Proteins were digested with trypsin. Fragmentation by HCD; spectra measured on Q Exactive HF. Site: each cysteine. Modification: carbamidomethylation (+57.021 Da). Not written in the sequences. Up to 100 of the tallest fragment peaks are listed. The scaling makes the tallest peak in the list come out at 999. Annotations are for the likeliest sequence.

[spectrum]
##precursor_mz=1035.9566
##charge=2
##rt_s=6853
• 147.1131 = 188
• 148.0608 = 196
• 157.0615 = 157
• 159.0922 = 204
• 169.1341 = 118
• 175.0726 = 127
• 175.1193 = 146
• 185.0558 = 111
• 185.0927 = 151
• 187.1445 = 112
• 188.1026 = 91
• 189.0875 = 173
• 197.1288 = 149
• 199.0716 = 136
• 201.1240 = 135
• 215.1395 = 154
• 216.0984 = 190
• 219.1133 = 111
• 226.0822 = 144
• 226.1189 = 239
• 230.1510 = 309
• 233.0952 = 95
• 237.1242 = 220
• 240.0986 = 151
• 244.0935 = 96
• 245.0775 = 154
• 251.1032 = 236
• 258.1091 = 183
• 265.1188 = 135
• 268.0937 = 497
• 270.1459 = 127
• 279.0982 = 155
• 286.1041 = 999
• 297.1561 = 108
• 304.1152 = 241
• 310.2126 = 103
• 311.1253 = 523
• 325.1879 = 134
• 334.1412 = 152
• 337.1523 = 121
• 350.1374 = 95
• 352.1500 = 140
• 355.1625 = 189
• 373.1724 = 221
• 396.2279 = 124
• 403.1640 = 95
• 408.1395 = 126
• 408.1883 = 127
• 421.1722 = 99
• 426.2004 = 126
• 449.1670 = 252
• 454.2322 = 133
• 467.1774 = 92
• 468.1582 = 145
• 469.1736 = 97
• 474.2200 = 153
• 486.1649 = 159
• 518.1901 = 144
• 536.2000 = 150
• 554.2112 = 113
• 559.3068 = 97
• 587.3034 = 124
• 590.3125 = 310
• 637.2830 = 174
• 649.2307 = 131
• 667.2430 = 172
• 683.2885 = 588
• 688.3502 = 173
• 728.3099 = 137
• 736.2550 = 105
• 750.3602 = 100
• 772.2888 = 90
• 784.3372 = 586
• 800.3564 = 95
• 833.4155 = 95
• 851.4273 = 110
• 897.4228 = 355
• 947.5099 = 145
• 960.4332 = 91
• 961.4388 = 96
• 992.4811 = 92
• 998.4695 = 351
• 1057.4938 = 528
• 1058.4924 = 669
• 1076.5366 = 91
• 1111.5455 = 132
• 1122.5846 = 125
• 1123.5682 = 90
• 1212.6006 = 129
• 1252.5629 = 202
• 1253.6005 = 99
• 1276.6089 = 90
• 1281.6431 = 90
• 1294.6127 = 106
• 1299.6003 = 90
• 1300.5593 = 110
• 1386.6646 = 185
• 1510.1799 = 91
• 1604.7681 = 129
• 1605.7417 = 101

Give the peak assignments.
y1 148.06
y2 311.13
y5 683.29
y6 784.34
y7 897.42
y8 998.47
y9 1111.55
y10 1212.60
y12 1386.66
b3 304.12
b4 467.18
b5 554.21
b7 772.29
b2-H2O 185.06
b3-H2O 286.10
b4-H2O 449.17
b5-H2O 536.20
b6-H2O 667.24
b14-NH3^2 750.36
a2 175.07
STY-H2O internal 334.14
STY internal 352.15
KDE-H2O internal 355.16
KDE internal 373.17
DEY internal 408.14
YSMS internal 469.17
TKDE internal 474.22

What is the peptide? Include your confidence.
DSTYSMSSTLTLTKDEYE - 0.99

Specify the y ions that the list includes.
y1, y2, y5, y6, y7, y8, y9, y10 and y12.

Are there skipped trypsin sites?
1 missed: after K14.